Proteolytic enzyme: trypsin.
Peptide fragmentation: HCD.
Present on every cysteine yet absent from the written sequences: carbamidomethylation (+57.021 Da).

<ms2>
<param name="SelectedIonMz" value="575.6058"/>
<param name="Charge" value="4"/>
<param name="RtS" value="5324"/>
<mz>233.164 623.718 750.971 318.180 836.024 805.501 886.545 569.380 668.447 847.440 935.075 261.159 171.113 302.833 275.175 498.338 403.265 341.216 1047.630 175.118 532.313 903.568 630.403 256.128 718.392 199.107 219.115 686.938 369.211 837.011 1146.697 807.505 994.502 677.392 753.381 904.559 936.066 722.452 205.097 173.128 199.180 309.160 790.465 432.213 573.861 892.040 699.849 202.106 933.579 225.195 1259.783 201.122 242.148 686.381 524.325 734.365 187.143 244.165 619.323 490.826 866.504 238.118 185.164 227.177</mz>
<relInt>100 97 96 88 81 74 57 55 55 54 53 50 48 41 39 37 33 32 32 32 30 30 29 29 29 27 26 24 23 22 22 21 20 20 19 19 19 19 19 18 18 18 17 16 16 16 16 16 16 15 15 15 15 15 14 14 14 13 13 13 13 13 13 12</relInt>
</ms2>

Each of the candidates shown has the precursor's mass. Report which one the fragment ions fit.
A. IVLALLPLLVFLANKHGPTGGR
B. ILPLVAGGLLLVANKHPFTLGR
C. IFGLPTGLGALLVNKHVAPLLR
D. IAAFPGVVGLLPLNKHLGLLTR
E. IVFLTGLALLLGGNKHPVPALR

C, that is, IFGLPTGLGALLVNKHVAPLLR. The counts of b and y ions that match are 3 for A, 3 for B, 22 for C, 1 for D and 1 for E.

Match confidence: 0.99
Ion assignments: int. GL 171.11 | y1 175.12 | int. PT 199.11 | int. LL-CO 199.18 | int. FG 205.10 | int. LL 227.18 | a2 233.16 | int. PTG-H2O 238.12 | int. LGA 242.15 | int. PTG 256.13 | b2 261.16 | b3 318.18 | int. GLPT 369.21 | y4 498.34 | y9(2+) 524.33 | y5 569.38 | y10(2+) 573.86 | y18(3+) 623.72 | y11(2+) 630.40 | y6 668.45 | b7 686.38 | y12(2+) 686.94 | y13(2+) 722.45 | y14(2+) 750.97 | y7 805.50 | y15(2+) 807.51 | y16(2+) 836.02 | y17(2+) 886.55 | y18(2+) 935.08 | y9 1047.63 | y10 1146.70 | y11 1259.78